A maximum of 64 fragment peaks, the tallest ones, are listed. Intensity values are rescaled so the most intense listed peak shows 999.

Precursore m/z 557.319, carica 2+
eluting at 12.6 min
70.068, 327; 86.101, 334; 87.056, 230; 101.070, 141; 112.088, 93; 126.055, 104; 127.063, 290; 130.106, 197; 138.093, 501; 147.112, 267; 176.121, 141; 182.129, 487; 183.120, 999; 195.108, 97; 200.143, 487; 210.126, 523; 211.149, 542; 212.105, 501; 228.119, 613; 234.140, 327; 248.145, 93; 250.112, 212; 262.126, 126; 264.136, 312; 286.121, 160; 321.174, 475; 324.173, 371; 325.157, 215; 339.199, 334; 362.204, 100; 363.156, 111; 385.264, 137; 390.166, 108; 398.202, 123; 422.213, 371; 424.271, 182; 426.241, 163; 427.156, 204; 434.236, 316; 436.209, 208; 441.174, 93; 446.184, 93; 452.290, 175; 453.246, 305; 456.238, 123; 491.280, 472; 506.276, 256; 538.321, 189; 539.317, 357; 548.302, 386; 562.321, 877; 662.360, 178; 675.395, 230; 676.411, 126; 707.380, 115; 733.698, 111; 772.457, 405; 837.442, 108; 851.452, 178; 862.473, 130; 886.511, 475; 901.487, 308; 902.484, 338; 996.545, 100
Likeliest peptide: QVNPIAGISSK
Confidence in the match: very high
Calculated monoisotopic mass: 1112.6190 Da; Cleavages seen: 8 of 10; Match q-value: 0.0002; Source protein: Cytochrome c oxidase subunit 4 (412396, A0A7M7LQ69); Residues: 157-167; Observed mass: 1112.623 Da; Specificity: one end was not made by the enzyme; Order taken from the database: Q1-V2, G7-I8
Fragment matches:
imm(P) 70.07
imm(N) 87.06
a1 101.07
y1 147.11
a2 200.14
b2-H2O 210.13
y2 234.14
y3 321.17
b3-H2O 324.17
b3-NH3 325.16
internal-PIAG 339.20
b4-NH3 422.21
internal-PIAGI 452.29
y5 491.28
internal-PIAGIS 539.32
precursor-H2O++ 548.30
y6 562.32
b7-H2O 662.36
y7 675.40
y8 772.46
b9-H2O 862.47
y9 886.51

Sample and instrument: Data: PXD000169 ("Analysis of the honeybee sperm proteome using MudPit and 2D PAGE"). Sample from Apis mellifera. Recorded for this sample: material: sperm; time: adult male, 2-3 weeks after emergence; method: MudPIT, strong cation exchange then C18, Agilent QTOF. Proteins were digested with trypsin.